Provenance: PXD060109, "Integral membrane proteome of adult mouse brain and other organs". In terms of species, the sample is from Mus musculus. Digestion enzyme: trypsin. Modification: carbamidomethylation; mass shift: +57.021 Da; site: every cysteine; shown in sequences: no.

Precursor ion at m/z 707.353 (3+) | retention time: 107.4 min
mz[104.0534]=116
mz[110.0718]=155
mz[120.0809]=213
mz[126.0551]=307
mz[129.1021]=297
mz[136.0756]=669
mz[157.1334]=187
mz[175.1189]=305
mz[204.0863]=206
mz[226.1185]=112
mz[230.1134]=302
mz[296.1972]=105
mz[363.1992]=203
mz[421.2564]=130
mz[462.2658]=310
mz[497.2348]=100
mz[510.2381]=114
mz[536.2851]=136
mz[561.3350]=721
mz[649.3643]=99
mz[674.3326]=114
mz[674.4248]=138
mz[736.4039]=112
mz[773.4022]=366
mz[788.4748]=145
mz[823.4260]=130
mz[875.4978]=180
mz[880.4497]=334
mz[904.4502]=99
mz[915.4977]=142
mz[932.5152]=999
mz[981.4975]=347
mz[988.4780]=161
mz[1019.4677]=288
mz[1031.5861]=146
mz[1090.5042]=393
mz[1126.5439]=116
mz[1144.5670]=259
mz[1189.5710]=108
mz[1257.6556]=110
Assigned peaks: none made
First choice: no confident match
Observed mass: 2119.037 Da